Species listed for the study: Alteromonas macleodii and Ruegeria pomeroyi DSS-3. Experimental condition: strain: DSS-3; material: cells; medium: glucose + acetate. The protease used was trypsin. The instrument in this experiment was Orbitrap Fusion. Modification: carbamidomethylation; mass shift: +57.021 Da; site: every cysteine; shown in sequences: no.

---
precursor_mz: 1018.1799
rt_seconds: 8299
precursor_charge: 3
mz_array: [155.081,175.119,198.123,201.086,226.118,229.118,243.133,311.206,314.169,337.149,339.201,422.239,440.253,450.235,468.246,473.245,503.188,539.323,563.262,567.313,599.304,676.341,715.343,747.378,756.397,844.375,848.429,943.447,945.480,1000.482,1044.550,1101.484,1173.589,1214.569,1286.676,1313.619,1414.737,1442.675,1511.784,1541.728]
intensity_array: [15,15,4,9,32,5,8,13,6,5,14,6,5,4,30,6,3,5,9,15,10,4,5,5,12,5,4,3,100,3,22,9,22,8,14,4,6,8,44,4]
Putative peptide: AEIEGVGGSWDLVEVPGALEVPTAIAMADR
Reliability: confident, 99%
Mods: none | Chemical formula: C134H214N34O45S | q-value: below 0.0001 | From protein: 6,7-dimethyl-8-ribityllumazine synthase (ribH-2, Q5LSK5) | Observed mass: 3051.518 Da | Order taken from the database: A1-E2, E4-V6, G7-D11, V13-E14, G17-A18, A26-D29
Identified fragments: 155.081: internal-PG, 175.119: y(1), 201.086: b(2), 226.118: internal-PGA, 229.118: internal-DL, 243.133: internal-EI, 314.169: b(3), 339.201: internal-PGAL, 468.246: internal-PGALE, 473.245: y(9)++, 563.262: y(5), 567.313: internal-PGALEV, 599.304: b(6), 676.341: y(6), 747.378: y(7), 756.397: y(15)++, 848.429: y(8), 945.480: y(9), 1044.550: y(10), 1101.484: b(11), 1173.589: y(11), 1214.569: b(12), 1286.676: y(12), 1414.737: y(14), 1442.675: b(14), 1511.784: y(15)